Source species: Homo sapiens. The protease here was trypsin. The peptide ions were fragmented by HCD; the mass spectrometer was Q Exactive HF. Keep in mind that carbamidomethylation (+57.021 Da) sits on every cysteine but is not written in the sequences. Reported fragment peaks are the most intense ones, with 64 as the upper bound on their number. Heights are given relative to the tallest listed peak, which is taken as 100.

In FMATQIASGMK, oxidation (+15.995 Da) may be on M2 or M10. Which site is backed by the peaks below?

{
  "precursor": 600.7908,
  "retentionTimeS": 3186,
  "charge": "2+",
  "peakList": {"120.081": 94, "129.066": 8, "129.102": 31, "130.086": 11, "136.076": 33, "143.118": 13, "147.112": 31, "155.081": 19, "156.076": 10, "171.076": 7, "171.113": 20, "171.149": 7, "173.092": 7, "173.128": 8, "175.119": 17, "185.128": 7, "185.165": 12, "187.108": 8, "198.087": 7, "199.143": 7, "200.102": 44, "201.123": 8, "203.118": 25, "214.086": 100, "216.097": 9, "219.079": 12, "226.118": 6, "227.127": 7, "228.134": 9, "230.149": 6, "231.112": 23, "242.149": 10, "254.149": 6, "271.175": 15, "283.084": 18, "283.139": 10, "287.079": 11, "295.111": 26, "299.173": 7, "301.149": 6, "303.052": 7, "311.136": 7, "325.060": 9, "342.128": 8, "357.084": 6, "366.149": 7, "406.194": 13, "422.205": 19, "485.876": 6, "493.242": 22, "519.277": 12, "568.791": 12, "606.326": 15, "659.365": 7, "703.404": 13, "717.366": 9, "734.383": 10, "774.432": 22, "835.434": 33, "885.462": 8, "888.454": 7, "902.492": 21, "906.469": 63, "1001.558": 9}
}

The modified residue is M2: FM(ox)ATQIASGMK. The signal assigned to b(2) at 295.111, y(8) at 835.434 and y(9) at 906.469 is compatible with M2 and not with M10.

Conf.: 99%
Fragment matches: 120.081 (Imm-F); 129.102 (y(1)-H2O); 130.086 (y(1)-NH3); 147.112 (y(1)); 198.087 (int(ASG-H2O)); 216.097 (int(ASG)); 231.112 (b(2)-CH4SO); 283.139 (int(ATQ-H2O)); 295.111 (b(2)); 301.149 (int(ATQ)); 366.149 (b(3)); 422.205 (y(4)); 493.242 (y(5)); 568.791 (p-CH4SO++); 606.326 (y(6)); 734.383 (y(7)); 835.434 (y(8)); 888.454 (y(9)-H2O); 906.469 (y(9))